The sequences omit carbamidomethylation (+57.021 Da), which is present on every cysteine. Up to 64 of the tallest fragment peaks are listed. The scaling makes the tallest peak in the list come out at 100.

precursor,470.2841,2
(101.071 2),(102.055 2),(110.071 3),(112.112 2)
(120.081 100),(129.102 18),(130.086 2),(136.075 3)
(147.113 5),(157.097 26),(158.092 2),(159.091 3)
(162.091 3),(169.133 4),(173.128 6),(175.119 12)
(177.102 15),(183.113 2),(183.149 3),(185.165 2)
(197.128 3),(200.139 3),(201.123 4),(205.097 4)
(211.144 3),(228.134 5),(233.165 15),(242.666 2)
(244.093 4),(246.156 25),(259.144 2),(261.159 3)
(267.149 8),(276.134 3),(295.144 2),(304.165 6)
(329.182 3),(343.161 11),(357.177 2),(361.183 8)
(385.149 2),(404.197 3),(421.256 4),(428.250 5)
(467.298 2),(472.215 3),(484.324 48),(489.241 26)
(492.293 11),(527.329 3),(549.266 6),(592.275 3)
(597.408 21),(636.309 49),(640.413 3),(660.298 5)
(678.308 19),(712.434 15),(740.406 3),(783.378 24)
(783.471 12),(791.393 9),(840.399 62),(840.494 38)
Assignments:
129.10,a2
157.10,b2
158.09,y1-NH3
175.12,y1
200.14,a3
228.13,b3
242.67,y4++
244.09,internal GAD
343.16,b4
357.18,internal GADI
467.30,y4-NH3
484.32,y4
597.41,y5
712.43,y6
783.47,y7
840.49,y8
Top candidate: VGADIPIVR - 0.99
Formula: C42H74N12O12 | Monoisotopic mass: 938.5549 Da | Precursor error: -1.3 ppm | Intensity explained: 31% | Precursor neutral mass: 938.554 Da | Order not shown by the fragments: P6-V8

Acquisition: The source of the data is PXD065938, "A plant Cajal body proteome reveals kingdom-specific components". Derived from Nicotiana benthamiana. Sample details: material: leaf nuclear fractions and isolated Cajal bodies; extract: fluorescence-activated sorted nuclei and particles, crosslink reversed; method: label-free, Orbitrap Exploris 480, top20 HCD; pooled peak list. The protein sample was treated with trypsin for digestion. Processing: isotope clusters collapsed and converted to charge 1; other peaks left as measured.